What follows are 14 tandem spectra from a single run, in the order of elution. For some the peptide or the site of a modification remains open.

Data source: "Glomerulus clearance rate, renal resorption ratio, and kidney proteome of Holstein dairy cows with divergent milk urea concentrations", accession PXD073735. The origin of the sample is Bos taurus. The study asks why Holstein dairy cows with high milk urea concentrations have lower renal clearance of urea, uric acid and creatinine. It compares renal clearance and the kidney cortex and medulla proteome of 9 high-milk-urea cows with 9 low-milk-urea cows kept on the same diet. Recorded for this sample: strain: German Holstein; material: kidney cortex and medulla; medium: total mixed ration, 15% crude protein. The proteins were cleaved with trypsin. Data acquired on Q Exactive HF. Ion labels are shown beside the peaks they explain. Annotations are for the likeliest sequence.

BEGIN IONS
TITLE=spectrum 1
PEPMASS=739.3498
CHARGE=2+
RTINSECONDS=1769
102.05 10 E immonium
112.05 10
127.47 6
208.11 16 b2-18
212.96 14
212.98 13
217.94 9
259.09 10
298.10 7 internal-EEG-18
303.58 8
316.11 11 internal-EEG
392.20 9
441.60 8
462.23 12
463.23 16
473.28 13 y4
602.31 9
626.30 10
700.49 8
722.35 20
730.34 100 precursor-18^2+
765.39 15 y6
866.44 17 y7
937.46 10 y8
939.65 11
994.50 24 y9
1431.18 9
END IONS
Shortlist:
#1 QPEEGATYEGIQR (strong)

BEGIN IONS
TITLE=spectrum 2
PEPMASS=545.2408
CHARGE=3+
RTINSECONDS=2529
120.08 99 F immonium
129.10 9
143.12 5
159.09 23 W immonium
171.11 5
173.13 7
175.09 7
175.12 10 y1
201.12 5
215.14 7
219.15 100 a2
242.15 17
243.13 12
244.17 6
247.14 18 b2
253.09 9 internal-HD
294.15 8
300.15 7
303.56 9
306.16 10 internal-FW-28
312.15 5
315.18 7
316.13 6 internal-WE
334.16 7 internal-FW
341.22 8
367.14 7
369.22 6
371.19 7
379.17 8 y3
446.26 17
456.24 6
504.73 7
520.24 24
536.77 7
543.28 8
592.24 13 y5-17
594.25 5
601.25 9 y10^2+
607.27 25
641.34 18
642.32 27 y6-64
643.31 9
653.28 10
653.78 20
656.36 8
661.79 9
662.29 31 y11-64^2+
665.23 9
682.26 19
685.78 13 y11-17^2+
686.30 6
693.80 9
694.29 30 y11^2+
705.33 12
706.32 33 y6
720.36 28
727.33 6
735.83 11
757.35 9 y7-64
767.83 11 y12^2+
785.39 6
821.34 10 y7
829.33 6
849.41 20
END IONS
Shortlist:
#1 VFWENHDPTQ[Deamidated]GM[Oxidation]R (strong)

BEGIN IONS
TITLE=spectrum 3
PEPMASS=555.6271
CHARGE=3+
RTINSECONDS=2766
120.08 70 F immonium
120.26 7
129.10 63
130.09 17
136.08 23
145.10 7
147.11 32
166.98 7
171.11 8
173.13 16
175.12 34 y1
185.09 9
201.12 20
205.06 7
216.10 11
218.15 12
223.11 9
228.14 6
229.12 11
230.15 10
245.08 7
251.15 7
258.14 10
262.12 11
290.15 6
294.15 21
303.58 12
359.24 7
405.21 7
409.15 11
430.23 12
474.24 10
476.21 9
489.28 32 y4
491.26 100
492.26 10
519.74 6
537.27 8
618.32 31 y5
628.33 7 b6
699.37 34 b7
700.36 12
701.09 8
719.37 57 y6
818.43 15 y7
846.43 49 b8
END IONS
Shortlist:
#1 KPETTAAFVTESLNR with an M+1 precursor (very strong)

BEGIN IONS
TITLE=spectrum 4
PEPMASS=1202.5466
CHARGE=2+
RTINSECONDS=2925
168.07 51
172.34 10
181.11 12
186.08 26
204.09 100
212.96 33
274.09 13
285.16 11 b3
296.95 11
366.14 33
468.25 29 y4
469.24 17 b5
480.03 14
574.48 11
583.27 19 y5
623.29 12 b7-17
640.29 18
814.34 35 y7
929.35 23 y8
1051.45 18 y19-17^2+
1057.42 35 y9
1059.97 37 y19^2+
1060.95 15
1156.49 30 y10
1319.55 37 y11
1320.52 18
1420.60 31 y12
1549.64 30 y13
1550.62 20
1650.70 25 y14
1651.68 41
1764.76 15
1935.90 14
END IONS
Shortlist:
#1 VANPSGNLTETYVQDC[Propionamide]GDGTYK with an M+1 precursor (very strong)

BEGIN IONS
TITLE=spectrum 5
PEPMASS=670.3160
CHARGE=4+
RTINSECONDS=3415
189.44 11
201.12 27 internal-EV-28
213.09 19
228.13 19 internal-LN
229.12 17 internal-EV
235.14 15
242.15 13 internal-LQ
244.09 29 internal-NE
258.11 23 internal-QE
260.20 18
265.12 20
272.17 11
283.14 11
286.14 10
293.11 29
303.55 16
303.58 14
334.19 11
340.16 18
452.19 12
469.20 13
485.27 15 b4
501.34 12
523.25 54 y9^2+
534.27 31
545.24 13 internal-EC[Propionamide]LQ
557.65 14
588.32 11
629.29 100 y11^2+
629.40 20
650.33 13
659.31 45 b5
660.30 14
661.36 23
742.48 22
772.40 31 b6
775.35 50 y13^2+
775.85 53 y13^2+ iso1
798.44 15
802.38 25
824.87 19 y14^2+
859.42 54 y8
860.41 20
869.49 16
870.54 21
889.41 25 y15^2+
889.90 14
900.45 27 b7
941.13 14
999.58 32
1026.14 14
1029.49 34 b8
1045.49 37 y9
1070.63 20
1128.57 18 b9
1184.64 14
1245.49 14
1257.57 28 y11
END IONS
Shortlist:
#1 KLNEC[Propionamide]LQEVYEPDWPGRDEASK with an M+1 precursor (strong)

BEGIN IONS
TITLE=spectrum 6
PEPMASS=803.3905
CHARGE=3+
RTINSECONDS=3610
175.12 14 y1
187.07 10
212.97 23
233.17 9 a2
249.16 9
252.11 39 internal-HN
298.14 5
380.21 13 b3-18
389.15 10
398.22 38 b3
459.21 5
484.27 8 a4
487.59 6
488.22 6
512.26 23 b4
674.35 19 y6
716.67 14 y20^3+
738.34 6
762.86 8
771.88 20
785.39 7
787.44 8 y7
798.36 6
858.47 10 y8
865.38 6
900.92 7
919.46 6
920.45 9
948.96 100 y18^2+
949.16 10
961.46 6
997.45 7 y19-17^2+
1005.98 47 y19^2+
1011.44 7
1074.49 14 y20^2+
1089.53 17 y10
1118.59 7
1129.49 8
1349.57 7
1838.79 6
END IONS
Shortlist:
#1 FLHNPAADQGFVGC[Propionamide]ALGSNIQR with a sodium ion in place of a proton (+21.982 Da); the site is not settled (weak)

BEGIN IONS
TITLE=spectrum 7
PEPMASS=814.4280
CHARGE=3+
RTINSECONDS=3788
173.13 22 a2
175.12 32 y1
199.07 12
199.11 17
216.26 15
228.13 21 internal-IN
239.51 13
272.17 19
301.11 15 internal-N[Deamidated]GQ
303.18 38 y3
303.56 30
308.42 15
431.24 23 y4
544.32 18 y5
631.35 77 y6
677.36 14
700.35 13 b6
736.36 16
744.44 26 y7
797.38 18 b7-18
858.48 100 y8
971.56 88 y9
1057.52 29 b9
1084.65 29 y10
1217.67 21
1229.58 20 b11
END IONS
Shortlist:
#1 SLKEQNDELN[Deamidated]GQIINLSIQGAR (moderate)
#2 SLKEQNDELNGQIINLSIQGAR with an M+1 precursor (very weak)

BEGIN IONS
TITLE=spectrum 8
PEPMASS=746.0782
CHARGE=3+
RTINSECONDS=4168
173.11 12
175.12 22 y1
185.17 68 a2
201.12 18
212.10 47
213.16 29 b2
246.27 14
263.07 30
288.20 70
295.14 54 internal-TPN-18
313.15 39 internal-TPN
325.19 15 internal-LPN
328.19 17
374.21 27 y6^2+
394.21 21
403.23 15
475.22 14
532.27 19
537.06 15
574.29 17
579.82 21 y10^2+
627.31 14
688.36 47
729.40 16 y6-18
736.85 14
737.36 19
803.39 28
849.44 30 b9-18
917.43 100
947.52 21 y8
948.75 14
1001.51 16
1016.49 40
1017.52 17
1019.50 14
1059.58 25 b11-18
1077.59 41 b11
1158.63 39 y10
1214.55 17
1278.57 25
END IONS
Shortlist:
#1 LVGTPNPSTPLPNTVPQFISR with an M+1 precursor (moderate)

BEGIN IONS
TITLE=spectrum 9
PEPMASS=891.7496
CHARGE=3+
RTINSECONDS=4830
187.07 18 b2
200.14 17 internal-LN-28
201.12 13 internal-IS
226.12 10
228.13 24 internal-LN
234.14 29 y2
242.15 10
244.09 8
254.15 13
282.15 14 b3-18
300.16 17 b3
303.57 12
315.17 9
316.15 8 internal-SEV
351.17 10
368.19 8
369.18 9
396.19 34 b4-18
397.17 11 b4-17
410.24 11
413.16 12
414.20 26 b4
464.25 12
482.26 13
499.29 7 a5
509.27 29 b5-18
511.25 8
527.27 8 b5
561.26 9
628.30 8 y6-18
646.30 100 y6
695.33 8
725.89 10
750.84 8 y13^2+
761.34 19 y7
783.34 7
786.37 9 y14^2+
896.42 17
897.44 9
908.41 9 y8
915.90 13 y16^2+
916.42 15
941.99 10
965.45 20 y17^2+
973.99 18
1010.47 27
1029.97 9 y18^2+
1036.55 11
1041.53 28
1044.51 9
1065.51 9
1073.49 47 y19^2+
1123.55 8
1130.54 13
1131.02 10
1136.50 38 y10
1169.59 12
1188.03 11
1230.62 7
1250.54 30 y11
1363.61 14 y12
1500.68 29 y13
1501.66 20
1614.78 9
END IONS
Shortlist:
#1 EGLNISEVMQAHINPMFDPAEDSK with an M+1 precursor (very strong)

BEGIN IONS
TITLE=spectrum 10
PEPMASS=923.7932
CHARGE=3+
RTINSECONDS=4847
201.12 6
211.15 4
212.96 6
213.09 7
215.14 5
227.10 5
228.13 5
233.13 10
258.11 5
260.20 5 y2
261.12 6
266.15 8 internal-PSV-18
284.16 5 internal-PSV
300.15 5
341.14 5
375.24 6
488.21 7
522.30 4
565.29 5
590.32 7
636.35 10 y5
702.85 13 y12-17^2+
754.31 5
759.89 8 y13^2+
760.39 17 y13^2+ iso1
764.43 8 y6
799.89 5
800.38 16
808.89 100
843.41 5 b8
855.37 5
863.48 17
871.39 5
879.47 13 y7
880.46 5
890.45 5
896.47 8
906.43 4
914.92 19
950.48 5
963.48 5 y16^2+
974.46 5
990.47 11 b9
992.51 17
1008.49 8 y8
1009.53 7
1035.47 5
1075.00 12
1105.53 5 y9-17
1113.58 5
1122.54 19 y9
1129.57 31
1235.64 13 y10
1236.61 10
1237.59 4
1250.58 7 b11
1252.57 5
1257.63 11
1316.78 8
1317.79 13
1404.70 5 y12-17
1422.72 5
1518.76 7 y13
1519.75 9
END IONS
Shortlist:
#1 GQLTTDQVFPYPSVLNEDQTQFLK with an M+1 precursor (very weak)
#2 GQ[Deamidated]LTTDQVFPYPSVLNEDQTQFLK (very weak)

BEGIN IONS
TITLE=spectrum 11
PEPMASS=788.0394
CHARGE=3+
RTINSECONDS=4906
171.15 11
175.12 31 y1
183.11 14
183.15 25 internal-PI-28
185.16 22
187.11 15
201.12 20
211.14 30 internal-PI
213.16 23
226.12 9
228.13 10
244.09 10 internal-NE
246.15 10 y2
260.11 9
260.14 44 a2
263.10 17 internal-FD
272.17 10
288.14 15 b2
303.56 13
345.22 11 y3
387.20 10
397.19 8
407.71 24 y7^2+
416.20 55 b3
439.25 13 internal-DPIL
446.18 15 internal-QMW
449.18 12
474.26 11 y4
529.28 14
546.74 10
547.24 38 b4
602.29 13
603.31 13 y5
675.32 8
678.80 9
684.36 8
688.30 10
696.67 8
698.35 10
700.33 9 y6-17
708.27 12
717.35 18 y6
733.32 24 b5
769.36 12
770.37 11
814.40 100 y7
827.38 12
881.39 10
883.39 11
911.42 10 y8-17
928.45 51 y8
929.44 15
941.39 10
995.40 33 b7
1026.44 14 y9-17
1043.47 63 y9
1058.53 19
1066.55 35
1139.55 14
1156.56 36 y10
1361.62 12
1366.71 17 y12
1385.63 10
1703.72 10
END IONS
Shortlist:
#1 C[Propionamide]IQMWFDPILDNPNEEVAR with an M+1 precursor (very strong)

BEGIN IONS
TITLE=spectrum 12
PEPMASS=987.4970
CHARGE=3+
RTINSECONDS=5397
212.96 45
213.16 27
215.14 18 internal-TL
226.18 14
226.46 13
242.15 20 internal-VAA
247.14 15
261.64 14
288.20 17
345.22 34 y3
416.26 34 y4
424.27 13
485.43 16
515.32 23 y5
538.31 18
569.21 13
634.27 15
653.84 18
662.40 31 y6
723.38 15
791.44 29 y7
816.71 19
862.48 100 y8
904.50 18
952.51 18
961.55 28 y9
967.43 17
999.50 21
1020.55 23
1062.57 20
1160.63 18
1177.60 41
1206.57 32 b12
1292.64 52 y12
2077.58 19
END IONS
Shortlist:
#1 VAYTFDAGPNAVVFTLDDTVAEFVAAVR with an M+2 precursor (weak)
#2 VAYTFDAGPN[Deamidated]AVVFTLDDTVAEFVAAVR with an M+1 precursor (very weak)

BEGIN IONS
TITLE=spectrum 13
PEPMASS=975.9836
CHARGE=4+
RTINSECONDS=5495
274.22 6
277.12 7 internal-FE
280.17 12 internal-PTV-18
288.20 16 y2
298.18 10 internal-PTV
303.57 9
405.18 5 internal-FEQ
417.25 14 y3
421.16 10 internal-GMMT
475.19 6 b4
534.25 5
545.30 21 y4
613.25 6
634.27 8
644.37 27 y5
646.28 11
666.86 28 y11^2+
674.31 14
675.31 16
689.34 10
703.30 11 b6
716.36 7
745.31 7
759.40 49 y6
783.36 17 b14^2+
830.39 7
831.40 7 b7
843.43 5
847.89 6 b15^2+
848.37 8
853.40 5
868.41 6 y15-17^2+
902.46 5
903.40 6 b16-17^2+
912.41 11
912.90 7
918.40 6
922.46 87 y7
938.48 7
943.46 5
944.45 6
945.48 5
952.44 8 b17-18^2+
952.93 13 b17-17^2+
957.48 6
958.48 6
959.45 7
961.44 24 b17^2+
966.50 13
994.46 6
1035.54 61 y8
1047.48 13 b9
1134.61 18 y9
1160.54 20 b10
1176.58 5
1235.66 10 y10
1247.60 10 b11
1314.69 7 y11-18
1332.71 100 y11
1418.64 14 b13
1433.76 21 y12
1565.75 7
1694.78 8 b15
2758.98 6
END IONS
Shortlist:
#1 DLMDDLKSELSGNFEQVILGMMTPTVLYDVQELR with an M+1 precursor (very strong)

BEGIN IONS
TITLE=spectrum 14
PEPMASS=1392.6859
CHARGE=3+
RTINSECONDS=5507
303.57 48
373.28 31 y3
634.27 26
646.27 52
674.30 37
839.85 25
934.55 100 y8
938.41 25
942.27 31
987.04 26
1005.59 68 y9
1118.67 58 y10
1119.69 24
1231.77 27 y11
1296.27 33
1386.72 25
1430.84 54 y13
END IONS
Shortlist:
#1 SFTLDFGDYQDGYYSVQTTEGEQIAQLIAGYIDIILK with an M+1 precursor (weak)